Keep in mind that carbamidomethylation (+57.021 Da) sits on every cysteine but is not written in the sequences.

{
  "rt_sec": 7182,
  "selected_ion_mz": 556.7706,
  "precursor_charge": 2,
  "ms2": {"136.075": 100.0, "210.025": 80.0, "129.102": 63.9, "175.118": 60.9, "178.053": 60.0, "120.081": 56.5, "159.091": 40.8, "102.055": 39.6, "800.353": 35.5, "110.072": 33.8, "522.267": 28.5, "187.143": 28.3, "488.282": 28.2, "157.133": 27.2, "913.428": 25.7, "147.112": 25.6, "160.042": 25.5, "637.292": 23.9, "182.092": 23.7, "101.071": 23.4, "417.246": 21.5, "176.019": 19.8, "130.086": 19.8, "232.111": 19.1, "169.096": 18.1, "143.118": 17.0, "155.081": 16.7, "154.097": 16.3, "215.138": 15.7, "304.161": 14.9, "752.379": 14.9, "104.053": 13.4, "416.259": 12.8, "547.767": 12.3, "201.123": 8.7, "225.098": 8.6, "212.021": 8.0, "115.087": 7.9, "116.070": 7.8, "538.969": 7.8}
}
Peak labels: 175.118 [y1], 304.161 [y2], 522.267 [y4], 637.292 [y5], 800.353 [y6], 913.428 [y7], 182.092 [b2-H2O], 101.071 [a1], 547.767 [parent-H2O(2+)], 102.055 [immonium E], 120.081 [immonium F], 136.075 [immonium Y]
ID: QAIYDAFER, firm
Formula: C50H73N13O16
Error: -2.9 ppm
Backbone bonds with an ion: 6 of 8
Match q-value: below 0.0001
Source protein: Protein ABHD18 (Abhd18, Q8C1A9)
Protein positions: 449-457
Residues whose order the peaks leave open: Q1-A2, A6-F7

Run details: Species in the dataset: Homo sapiens and Mus musculus. Sample conditions: material: heart; time: adult (90 days); extract: mitochondria-enriched protein extract. For digestion, trypsin was used. Measurements were performed with Q Exactive as the instrument.